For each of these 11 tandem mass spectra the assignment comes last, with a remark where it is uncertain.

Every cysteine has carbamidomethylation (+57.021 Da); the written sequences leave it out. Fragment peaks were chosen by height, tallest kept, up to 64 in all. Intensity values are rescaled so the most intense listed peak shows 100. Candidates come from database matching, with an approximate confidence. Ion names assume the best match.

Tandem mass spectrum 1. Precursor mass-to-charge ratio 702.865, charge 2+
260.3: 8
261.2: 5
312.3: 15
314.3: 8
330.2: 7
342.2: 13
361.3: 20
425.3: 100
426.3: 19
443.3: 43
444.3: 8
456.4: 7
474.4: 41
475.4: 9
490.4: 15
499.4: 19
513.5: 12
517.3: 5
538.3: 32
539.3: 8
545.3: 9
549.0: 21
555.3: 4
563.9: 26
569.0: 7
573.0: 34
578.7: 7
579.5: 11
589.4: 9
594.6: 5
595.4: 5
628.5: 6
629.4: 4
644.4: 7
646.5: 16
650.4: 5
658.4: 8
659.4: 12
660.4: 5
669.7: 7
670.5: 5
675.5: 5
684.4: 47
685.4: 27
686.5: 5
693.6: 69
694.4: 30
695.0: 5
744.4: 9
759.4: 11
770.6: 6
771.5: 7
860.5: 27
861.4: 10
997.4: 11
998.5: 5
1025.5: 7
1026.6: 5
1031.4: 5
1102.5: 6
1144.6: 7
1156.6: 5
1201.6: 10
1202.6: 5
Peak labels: 644.4 (y7), 759.4 (y8), 860.5 (y9), 997.4 (y10), 499.4 (y10++), 1144.6 (y11), 573.0 (y11++), 545.3 (b4), 1031.4 (b9), 1102.5 (b10), 1201.6 (b11), 555.3 (y6-H2O), 490.4 (y10-H2O++), 563.9 (y11-H2O++), 628.5 (b5-H2O), 517.3 (a4), 646.5 (b5 or y12++), 693.6 (prec-H2O++), 861.4 (y9 M+1), 998.5 (y10 M+1), 1202.6 (b11 M+1)
Sequences that fit:
- IFFHTDAAQAVGK (confidence 99%)
PTMs: none; Explained intensity: 33%; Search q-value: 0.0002; Order not fixed by the main ion series: I1-F2, A7-Q9, G12-K13

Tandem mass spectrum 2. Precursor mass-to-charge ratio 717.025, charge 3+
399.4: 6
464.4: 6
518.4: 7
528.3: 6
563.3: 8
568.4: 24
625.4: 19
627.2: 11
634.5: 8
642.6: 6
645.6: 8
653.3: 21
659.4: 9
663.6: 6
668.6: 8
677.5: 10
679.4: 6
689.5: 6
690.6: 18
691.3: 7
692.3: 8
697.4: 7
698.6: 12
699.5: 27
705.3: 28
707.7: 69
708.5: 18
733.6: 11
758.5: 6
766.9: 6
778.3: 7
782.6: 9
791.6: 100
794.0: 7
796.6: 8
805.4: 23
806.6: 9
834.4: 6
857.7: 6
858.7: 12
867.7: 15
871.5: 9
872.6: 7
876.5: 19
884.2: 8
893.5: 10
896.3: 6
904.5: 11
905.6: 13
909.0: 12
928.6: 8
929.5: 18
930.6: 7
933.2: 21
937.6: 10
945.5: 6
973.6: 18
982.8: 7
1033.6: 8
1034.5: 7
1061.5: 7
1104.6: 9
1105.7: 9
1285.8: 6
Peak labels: 464.4 (y4), 563.3 (y5), 634.5 (y6), 733.6 (y7), 893.5 (y8), 677.5 (y13++), 791.6 (y15++), 933.2 (y18++), 982.8 (y19++), 568.4 (b6), 796.6 (b8), 528.3 (b11++), 758.5 (b15++), 794.0 (b16++), 909.0 (b18++), 782.6 (y15-H2O++), 867.7 (y17-H2O++), 834.4 (b17-H2O++), 876.5 (y17++ or y8-NH3), 973.6 (b19++ or y19-H2O++)
Sequences that fit:
- GQVIGIDLGTTNSCVAVMEGK (confidence 99%)
PTMs: only the fixed ones; Explained intensity: 38%; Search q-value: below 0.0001; Order not fixed by the main ion series: G1-Q2, I4-I6, D7-L8, G9-T11, N12-S13, E19-K21

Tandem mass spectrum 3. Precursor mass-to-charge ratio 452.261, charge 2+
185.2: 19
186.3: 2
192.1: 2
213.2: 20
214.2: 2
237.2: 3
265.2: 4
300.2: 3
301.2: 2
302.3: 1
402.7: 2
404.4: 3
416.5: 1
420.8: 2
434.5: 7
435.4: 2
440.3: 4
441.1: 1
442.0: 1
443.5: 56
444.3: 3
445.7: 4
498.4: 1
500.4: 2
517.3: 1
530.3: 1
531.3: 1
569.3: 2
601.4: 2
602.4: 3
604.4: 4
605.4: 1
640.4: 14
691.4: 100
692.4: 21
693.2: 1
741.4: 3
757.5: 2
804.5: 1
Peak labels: 404.4 (y3), 604.4 (y5), 691.4 (y6), 213.2 (b2), 300.2 (b3), 757.5 (b7), 185.2 (a2), 443.5 (prec-H2O++), 605.4 (y5 M+1), 692.4 (y6 M+1)
Sequences that fit:
- VISSLEQK (confidence 99%)
PTMs: none; Explained intensity: 75%; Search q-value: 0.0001; Order not fixed by the main ion series: V1-I2, S4-L5, E6-Q7

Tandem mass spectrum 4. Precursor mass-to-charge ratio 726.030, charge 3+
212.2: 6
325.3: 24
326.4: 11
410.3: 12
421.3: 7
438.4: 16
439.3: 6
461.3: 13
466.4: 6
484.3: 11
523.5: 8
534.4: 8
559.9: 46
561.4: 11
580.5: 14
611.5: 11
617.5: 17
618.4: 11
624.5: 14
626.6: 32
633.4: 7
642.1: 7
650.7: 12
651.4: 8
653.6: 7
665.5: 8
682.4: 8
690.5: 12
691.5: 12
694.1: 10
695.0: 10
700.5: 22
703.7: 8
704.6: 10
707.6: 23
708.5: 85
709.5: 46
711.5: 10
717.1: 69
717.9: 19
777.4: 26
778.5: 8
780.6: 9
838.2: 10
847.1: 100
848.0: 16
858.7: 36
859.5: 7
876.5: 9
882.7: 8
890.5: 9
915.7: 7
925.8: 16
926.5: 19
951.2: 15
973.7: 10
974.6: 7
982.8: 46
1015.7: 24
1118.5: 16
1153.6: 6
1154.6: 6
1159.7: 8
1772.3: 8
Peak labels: 461.3 (y4), 617.5 (y6), 777.4 (y7), 876.5 (y8), 626.6 (y11++), 847.1 (y16++), 882.7 (y17++), 982.8 (y19++), 484.3 (b5), 1153.6 (b12), 700.5 (b14++), 780.6 (b15++), 858.7 (b17++), 915.7 (b18++), 951.2 (b19++), 1015.7 (b20++), 973.7 (y19-H2O++), 466.4 (b5-H2O), 642.1 (b13-H2O++), 711.5 (a8), 925.8 (y18++ or b10), 778.5 (y7 M+1)
Sequences that fit:
- VIISAPSADAPMFVCGVNAEK (confidence 99%)
PTMs: only the fixed ones; Explained intensity: 40%; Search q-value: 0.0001; Order not fixed by the main ion series: V1-I2, I3-S4, P6-A10, P11-M12, G16-V17

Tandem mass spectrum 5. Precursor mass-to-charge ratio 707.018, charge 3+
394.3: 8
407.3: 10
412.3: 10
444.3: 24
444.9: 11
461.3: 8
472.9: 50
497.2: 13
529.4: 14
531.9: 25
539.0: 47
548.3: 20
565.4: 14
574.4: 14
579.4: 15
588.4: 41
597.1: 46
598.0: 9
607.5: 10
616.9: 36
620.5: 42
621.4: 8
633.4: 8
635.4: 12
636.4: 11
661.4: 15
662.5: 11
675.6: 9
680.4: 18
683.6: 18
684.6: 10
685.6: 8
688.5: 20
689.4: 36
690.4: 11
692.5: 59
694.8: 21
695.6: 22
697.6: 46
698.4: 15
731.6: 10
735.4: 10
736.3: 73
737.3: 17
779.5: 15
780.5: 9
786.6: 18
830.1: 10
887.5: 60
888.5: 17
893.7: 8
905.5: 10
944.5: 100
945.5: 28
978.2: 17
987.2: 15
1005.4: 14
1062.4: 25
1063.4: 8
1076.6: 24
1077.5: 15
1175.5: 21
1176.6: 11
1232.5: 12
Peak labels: 461.3 (y4), 548.3 (y5), 661.4 (y6), 887.5 (y8), 944.5 (y9), 472.9 (y9++), 529.4 (y10++), 692.5 (y14++), 736.3 (b6), 1005.4 (b9), 1062.4 (b10), 531.9 (b10++), 1175.5 (b11), 588.4 (b11++), 1232.5 (b12), 616.9 (b12++), 786.6 (b15++), 830.1 (b16++), 579.4 (b11-H2O++), 444.3 (y4-NH3 or y8++), 987.2 (b19++ or y19-H2O++), 737.3 (b6 M+1), 888.5 (y8 M+1), 945.5 (y9 M+1), 1063.4 (b10 M+1), 1176.6 (b11 M+1)
Sequences that fit:
- QM[Oxidation]VTM[Oxidation]IPGDGIGPEISQSVK (confidence 90%)
PTMs: oxidation on M2 and oxidation on M5; Explained intensity: 53%; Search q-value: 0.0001; Order not fixed by the main ion series: Q1-I6, P7-D9, P13-E14, Q17-K20

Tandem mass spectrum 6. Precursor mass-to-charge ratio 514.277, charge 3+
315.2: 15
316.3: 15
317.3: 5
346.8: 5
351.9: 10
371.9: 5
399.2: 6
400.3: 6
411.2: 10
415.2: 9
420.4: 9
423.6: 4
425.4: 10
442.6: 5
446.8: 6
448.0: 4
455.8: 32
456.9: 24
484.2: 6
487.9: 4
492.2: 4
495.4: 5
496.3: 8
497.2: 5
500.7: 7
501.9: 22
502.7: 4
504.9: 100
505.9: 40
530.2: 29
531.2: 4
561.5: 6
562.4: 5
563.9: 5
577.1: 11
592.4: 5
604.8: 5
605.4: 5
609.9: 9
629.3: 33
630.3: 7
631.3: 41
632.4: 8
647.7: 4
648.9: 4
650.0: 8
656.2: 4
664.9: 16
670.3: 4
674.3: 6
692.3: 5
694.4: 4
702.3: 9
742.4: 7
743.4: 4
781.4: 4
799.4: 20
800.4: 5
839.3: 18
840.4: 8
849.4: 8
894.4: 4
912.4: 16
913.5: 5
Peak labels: 415.2 (y4), 530.2 (y5), 629.3 (y6), 315.2 (y6++), 742.4 (y7), 500.7 (y9++), 664.9 (y13++), 670.3 (b7), 799.4 (b8), 912.4 (b9), 781.4 (b8-H2O), 894.4 (b9-H2O), 531.2 (y5 M+1), 630.3 (y6 M+1), 743.4 (y7 M+1), 800.4 (b8 M+1), 913.5 (b9 M+1)
Sequences that fit:
- LVSIGAEEIVDGNPK (confidence 99%)
PTMs: none; Explained intensity: 26%; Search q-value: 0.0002; Taxon: Magallana gigas; Order not fixed by the main ion series: L1-V2, S3-A6, G12-K15

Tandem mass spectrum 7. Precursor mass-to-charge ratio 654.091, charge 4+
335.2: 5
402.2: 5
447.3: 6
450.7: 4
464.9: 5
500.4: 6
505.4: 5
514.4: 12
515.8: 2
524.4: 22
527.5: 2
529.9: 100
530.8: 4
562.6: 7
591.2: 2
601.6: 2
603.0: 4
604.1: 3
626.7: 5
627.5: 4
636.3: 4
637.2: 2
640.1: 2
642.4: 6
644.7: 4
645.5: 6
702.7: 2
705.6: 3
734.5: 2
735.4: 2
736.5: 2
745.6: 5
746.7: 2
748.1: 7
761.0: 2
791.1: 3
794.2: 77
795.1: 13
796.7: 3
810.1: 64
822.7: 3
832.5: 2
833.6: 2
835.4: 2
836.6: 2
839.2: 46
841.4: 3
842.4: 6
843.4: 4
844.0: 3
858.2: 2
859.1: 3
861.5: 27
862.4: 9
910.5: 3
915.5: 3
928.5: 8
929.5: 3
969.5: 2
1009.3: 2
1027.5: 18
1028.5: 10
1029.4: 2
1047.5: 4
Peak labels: 335.2 (y2), 745.6 (y11++), 794.2 (y12++), 529.9 (y12+++), 810.1 (y20+++), 928.5 (b9), 1027.5 (b10), 514.4 (b10++), 839.2 (y21+++ or b15-NH3++), 929.5 (b9 M+1), 1028.5 (b10 M+1)
Sequences that fit:
- VSGEGTHFLVPWVQRPIIFDCR (confidence 99%)
PTMs: only the fixed ones; Explained intensity: 59%; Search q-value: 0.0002; Order not fixed by the main ion series: V1-S2, G3-L9, W12-D20, C21-R22

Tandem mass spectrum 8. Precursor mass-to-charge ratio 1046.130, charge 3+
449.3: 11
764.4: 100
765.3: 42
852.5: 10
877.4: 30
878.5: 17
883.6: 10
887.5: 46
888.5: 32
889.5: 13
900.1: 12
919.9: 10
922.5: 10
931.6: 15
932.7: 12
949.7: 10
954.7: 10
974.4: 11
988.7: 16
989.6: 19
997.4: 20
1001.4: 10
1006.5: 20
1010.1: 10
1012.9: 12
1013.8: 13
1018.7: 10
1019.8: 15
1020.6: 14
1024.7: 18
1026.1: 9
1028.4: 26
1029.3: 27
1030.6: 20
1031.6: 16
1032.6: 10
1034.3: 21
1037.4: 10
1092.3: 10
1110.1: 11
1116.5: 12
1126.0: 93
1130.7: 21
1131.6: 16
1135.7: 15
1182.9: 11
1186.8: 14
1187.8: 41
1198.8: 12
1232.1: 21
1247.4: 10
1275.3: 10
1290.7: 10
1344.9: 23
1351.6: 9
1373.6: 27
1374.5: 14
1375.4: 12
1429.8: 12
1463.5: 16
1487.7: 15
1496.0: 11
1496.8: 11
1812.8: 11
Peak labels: 764.4 (y6), 877.4 (y7), 1006.5 (y8), 1135.7 (y9), 1012.9 (y17++), 1344.9 (y23++), 449.3 (b3), 887.5 (b7), 1001.4 (b17++), 1130.7 (b19++), 1496.0 (b25++), 765.3 (y6 M+1), 878.5 (y7 M+1), 888.5 (b7 M+1)
Sequences that fit:
- YWVPVELPEDAEEGEEEEELPEEDFK (confidence 90%)
PTMs: none; Explained intensity: 33%; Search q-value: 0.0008; Order not fixed by the main ion series: Y1-V3, P4-L7, P8-E9, D10-E17, P21-F25

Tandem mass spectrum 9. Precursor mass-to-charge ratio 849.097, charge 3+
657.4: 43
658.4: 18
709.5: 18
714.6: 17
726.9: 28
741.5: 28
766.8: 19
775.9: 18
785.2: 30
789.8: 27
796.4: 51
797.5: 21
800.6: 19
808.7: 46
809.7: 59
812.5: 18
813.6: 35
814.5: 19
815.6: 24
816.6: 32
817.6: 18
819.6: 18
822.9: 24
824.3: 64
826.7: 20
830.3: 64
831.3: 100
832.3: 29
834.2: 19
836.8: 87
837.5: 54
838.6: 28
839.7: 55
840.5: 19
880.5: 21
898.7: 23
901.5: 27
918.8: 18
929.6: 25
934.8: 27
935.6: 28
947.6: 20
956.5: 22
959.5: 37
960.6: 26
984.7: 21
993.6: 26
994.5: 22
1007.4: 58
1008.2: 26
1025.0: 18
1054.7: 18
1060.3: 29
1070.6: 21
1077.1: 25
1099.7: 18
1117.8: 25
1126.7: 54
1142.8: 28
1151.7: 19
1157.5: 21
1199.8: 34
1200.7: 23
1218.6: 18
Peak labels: 709.5 (y6), 796.4 (y7), 959.5 (y8), 1060.3 (y9), 1218.6 (y11), 808.7 (y15++), 1151.7 (y22++), 816.6 (b8), 929.6 (b9), 1099.7 (b11), 1077.1 (b21++), 1126.7 (b22++), 797.5 (y7 M+1), 817.6 (b8 M+1), 960.6 (y8 M+1)
Sequences that fit:
- DKESVGTVIGIDLGTTYSCVGVFK (confidence 99%)
PTMs: only the fixed ones; Explained intensity: 22%; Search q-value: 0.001; Taxon: Magallana gigas; Order not fixed by the main ion series: D1-K2, E3-V8, G10-I11, D12-L13, G14-T15, C19-G21, F23-K24

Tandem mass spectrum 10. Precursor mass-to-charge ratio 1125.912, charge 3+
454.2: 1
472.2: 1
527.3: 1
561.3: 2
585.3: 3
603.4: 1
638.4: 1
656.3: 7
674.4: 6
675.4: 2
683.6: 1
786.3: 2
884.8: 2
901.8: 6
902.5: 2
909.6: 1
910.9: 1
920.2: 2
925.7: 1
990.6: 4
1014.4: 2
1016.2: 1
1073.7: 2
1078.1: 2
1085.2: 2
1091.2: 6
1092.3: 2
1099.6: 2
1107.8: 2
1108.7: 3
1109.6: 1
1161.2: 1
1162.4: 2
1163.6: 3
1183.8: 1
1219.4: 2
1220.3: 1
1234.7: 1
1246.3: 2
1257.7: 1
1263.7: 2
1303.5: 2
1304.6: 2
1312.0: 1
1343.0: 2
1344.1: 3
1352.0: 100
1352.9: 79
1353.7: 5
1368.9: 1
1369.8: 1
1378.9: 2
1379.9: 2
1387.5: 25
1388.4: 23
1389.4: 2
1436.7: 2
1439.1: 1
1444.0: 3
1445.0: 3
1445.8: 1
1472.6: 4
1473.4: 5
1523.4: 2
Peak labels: 1303.5 (y23++), 1352.0 (y24++), 901.8 (y24+++), 1387.5 (y25++), 1472.6 (y27++), 674.4 (b7), 990.6 (b19++), 585.3 (b6-H2O), 656.3 (b7-H2O), 675.4 (b7 M+1)
Sequences that fit:
- ESDTGLAPPALWDLAADKQTLQNEQPLQVAR (confidence 90%)
PTMs: none; Explained intensity: 44%; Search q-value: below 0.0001; Order not fixed by the main ion series: E1-T4, G5-L6, P9-Q19, T20-R31

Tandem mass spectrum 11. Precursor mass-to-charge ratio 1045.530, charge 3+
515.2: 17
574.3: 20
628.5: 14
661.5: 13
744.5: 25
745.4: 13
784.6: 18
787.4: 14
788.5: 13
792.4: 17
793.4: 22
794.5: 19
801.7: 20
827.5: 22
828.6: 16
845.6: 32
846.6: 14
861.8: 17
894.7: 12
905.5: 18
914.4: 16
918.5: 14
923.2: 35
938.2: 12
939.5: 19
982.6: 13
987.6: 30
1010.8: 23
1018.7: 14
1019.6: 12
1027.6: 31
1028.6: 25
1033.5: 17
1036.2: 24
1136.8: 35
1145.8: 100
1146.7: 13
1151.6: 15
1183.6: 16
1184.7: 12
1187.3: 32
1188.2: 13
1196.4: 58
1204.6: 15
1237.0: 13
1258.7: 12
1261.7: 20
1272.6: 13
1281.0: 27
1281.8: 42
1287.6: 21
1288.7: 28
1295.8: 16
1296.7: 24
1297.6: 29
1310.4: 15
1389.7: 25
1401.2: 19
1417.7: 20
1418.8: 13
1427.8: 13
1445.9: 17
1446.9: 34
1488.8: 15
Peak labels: 574.3 (y5), 787.4 (y7), 1204.6 (y11), 1261.7 (y12), 1145.8 (y22++), 1196.4 (y23++), 744.5 (b7), 845.6 (b8), 1258.7 (b12), 1389.7 (b27++), 1136.8 (y22-H2O++), 1187.3 (y23-H2O++), 827.5 (b8-H2O), 1297.6 (b13-H2O), 1036.2 (b21-H2O++), 745.4 (b7 M+1), 846.6 (b8 M+1)
Sequences that fit:
- VAVLDFVTPSTQGTTWGLGGTCVNVGCIPK (confidence 60%)

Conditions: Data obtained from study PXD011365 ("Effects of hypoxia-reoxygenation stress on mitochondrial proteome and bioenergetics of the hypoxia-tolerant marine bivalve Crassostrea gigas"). The sample was prepared from Magallana gigas. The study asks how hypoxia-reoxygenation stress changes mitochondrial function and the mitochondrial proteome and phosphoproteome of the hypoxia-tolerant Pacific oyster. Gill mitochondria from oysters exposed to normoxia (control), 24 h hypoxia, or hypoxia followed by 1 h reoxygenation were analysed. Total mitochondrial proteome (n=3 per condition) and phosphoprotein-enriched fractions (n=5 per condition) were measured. Protein digestion was performed with trypsin. The fragment scans are low resolution (about ±0.5 m/z).